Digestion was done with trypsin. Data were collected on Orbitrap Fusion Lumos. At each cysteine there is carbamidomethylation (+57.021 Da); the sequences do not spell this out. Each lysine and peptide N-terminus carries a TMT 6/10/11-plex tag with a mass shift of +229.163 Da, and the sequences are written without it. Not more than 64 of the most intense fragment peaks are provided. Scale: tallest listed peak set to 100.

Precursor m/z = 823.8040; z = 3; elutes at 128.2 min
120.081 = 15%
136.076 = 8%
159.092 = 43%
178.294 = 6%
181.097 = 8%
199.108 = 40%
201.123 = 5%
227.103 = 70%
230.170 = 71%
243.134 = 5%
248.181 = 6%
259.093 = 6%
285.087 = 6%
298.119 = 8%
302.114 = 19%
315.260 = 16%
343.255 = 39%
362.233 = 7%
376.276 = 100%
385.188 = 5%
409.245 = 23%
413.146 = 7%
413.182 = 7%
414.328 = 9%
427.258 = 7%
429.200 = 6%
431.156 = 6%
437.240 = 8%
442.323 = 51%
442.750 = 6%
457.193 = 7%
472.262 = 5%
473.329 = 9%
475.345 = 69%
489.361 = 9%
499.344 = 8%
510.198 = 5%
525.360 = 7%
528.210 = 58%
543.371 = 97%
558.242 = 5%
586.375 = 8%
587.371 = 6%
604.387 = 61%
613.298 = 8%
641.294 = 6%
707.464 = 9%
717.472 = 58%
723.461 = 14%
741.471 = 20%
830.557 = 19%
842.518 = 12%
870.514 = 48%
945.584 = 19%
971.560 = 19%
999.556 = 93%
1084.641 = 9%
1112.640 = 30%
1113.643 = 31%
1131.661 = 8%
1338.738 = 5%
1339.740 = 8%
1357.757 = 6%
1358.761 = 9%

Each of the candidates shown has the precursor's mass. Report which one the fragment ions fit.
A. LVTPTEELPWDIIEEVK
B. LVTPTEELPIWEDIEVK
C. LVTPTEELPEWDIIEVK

Answer: C

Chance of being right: 99%
Assignments: 376.276 [y1], 543.371 [b3], 999.556 [b7], 230.170 [intact tag], 227.103 [internal PE], 475.345 [y2], 604.387 [y3], 528.210 [internal PEWD], 717.472 [y4], 442.323 [b2], 870.514 [b6], 159.092 [W immonium], 199.108 [internal TP], 343.255 [b1], 1113.643 [y7-H2O], 1112.640 [b8], 741.471 [b5], 971.560 [a7], 945.584 [y6], 830.557 [y5], 302.114 [internal WD], 315.260 [a1], 723.461 [b5-H2O], 842.518 [a6], 1084.641 [a8], 414.328 [a2], 1358.761 [y9 isotope], 1339.740 [y9-H2O], 1131.661 [y7], 586.375 [y3-H2O], 181.097 [internal TP-H2O], 413.182 [internal PEW], 457.193 [internal PTEE], 525.360 [b3-H2O], 413.146 [internal EWD-H2O], 259.093 [internal EE], 641.294 [internal PEWDI], 1357.757 [y9], 431.156 [internal EWD], 429.200 [internal TPTE], 243.134 [internal EL], 201.123 [internal VT], 1338.738 [b10]